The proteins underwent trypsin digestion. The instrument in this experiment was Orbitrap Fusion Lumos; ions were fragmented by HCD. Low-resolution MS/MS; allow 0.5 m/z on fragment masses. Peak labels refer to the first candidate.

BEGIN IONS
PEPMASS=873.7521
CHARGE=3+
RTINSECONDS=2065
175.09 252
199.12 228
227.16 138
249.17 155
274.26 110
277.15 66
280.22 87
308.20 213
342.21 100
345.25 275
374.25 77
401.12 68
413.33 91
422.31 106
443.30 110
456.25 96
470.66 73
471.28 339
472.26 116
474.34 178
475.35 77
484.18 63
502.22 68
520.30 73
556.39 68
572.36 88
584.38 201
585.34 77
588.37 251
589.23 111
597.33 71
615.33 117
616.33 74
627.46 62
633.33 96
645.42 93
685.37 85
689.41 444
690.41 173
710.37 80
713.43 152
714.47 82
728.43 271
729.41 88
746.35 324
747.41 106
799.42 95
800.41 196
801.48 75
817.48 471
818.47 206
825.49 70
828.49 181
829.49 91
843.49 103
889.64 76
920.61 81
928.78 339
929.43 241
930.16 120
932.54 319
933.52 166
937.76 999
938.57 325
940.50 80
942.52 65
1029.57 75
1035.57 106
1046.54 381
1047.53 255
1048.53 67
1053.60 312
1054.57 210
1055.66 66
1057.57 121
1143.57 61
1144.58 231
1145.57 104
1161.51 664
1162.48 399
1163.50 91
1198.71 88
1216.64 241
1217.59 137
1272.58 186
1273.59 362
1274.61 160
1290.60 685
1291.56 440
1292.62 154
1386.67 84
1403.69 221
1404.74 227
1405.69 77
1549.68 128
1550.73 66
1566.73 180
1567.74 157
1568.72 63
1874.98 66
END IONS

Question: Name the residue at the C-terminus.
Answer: That is arginine (R).

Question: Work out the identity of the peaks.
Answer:
175.09,y_1
227.16,b_2
274.26,y_2
342.21,b_3
345.25,y_3
422.31,b_8++
456.25,y_4-H2O
474.34,y_4
475.35,y_4 isotope
588.37,y_5
589.23,y_5 isotope
627.46,b_6-H2O
645.42,b_6
689.41,y_6
690.41,y_6 isotope
728.43,b_7-H2O
729.41,b_7-H2O isotope
746.35,b_7
747.41,b_7 isotope
799.42,y_7-H2O
800.41,y_7-NH3
801.48,y_7-NH3 isotope
817.48,y_7
818.47,y_7 isotope
825.49,b_8-H2O
843.49,b_8
932.54,y_8
933.52,y_8 isotope
937.76,y_16++
940.50,b_9
1029.57,y_9-NH3
1035.57,b_10-H2O
1046.54,y_9
1047.53,y_9 isotope
1053.60,b_10
1054.57,b_10 isotope
1143.57,y_10-H2O
1144.58,y_10-NH3
1145.57,y_10-NH3 isotope
1161.51,y_10
1162.48,y_10 isotope
1216.64,b_11
1217.59,b_11 isotope
1272.58,y_11-H2O
1273.59,y_11-NH3
1274.61,y_11-NH3 isotope
1290.60,y_11
1291.56,y_11 isotope
1386.67,y_12-NH3
1403.69,y_12
1404.74,y_12 isotope
1549.68,y_13-NH3
1550.73,y_13-NH3 isotope
1566.73,y_13
1567.74,y_13 isotope

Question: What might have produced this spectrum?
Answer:
  ILDSSETPPIYIEDNDQTNEAVR (high)